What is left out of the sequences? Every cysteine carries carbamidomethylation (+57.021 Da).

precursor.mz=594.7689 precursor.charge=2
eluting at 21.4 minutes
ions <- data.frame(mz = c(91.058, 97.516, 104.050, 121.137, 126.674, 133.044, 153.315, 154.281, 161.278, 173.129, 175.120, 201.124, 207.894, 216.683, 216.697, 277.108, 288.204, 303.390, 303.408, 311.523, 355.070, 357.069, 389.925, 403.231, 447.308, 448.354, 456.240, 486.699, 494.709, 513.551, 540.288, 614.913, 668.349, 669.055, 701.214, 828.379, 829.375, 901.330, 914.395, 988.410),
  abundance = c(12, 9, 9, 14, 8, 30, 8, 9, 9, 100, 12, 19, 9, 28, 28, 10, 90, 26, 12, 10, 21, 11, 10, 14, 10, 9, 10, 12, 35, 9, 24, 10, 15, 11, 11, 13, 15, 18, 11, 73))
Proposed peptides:
  TVCCQHDLR (99%)
Modified residues: only the fixed ones | Precursor error: +4.8 ppm | Matched intensity: 56% | Bond coverage: 7 of 8 | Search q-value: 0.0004 | Measured neutral mass: 1187.523 Da
Fragment assignments: 133.044 = Imm-C(cam), 173.129 = a2, 175.120 = y1, 201.124 = b2, 288.204 = y2, 403.231 = y3, 494.709 = y7²⁺, 540.288 = y4, 668.349 = y5, 828.379 = y6, 901.330 = b7, 988.410 = y7

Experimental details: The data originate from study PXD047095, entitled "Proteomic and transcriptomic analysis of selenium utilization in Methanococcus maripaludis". Taxonomy: Methanococcus maripaludis. Conditions of this sample: strain: JJ (DSM 2067); genome: CP026606; material: cells; medium: McSe medium. Enzyme: trypsin. Spectra were acquired by HCD fragmentation; the instrument was Q Exactive.